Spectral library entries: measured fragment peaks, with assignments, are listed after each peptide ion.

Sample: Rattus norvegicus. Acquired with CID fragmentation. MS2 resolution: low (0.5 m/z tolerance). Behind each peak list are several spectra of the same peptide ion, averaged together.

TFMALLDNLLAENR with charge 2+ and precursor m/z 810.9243
1057.7[100.0] y9
944.6[94.9] y8
1170.8[55.9] y10
1241.8[46.0] y11
489.3[42.9] y4
829.5[35.0] y7
602.4[30.1] y5
249.1[26.2] b2
1372.9[26.1] y12
451.2[22.0] b4
380.2[20.0] b3
546.3[17.5] b5-H2O
221.1[16.1] a2
418.2[16.0] y3
564.3[15.5] b5
289.2[13.7] y2
433.2[12.2] b4-H2O
715.5[12.1] y6
1019.6[11.9] b9
659.4[9.2] b6-H2O
677.4[7.2] b6
1040.6[7.1] y9-NH3
889.4[7.0] b8-NH3
927.5[6.7] y8-NH3
475.3[6.3]
536.3[6.2] a5
1002.5[6.2] b9-NH3
519.3[6.0]
316.2[5.1]
906.5[4.4] b8
792.4[4.3] b7
1153.7[4.2] y10-NH3
686.9[3.9] y12^2+
1132.6[3.8] b10
415.3[3.8] y7^2+
544.3[3.7]
471.3[3.3] y4-H2O
362.2[3.3] b3-H2O
632.4[3.2]
350.2[3.1]
335.2[3.0]
528.3[2.9]
203.1[2.8]
399.2[2.7]
423.2[2.7] a4
661.4[2.7]
453.3[2.5]
175.1[2.5] y1
472.3[2.5]
585.3[2.4] y5-NH3
984.5[2.4]
429.3[2.3]
501.3[2.3]
776.4[2.3]
435.2[2.1]
641.4[2.0]
649.4[2.0] a6
401.2[2.0] y3-NH3
406.2[2.0]
456.3[2.0]
448.3[1.9]
569.4[1.9]
378.2[1.8]
344.2[1.8]
How sure: 99%

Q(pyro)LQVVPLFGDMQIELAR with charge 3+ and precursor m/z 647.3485
353.2[100.0] b3
695.4[78.3] y12^2+
452.3[54.9] b4
551.3[50.6] b5
601.4[43.3] y5
1179.6[40.3] y10
1032.5[34.8] y9
744.9[34.1] y13^2+
488.3[33.8] y4
729.4[31.4] y6
1180.6[27.1] y10 iso1
424.3[26.4] a4
860.5[25.4] y7
120.1[24.0] F immonium
197.1[22.4] a2
211.1[21.9]
359.2[21.6] y3
789.4[21.5]
183.2[20.8]
225.1[20.6] b2
1292.7[16.4] y11
320.1[12.8]
712.4[11.8] y6-NH3
877.4[9.3]
888.4[9.2]
926.5[8.8]
How sure: 99%

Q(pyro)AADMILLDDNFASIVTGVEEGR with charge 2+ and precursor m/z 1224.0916
613.3[100.0] b6
500.2[99.5] b5
369.1[86.4] b4
490.2[85.2] y4
747.4[60.4] y7
726.3[58.0] b7
846.4[53.1] y8
424.2[43.4]
646.3[38.7] y6
232.1[32.2] y2
614.3[27.1] b6 iso1
1330.6[25.5] b12
1608.7[25.4] y15
1046.5[25.1] y10
86.1[24.1] L/I immonium
748.4[22.8] y7 iso1
361.2[22.4] y3
204.1[21.6]
1117.6[21.0] y11
501.2[20.8] b5 iso1
839.4[20.5] b8
847.4[20.1] y8 iso1
727.4[19.6] b7 iso1
1609.7[17.6] y15 iso1
138.1[17.1]
585.3[17.0] a6
491.2[16.9] y4 iso1
175.1[16.6] y1
1331.6[16.5] b12 iso1
1721.8[15.7] y16
472.2[14.3] a5 or y4-H2O
370.1[14.2] b4 iso1
1834.9[13.7] y17
168.1[13.7]
1047.5[13.4] y10 iso1
959.5[13.3] y9
647.3[12.7] y6 iso1
72.1[12.6] V immonium
1722.8[12.5] y16 iso1
728.3[11.6]
425.2[11.1]
1835.9[11.0] y17 iso1
615.3[11.0]
1118.6[10.9] y11 iso1
1493.7[10.9] y14
589.3[10.8] y5
840.4[10.7] b8 iso1
186.1[10.6]
567.3[9.6]
1378.7[9.6] y13
1264.7[9.3] y12
1332.6[9.1]
323.1[9.1]
227.2[9.1]
571.5[8.5]
586.3[8.1]
1342.3[8.0]
473.2[8.0]
1494.7[7.9] y14 iso1
1610.8[7.8]
960.5[7.8] y9 iso1
605.3[7.4]
1723.8[7.3]
718.3[7.3]
How sure: 99%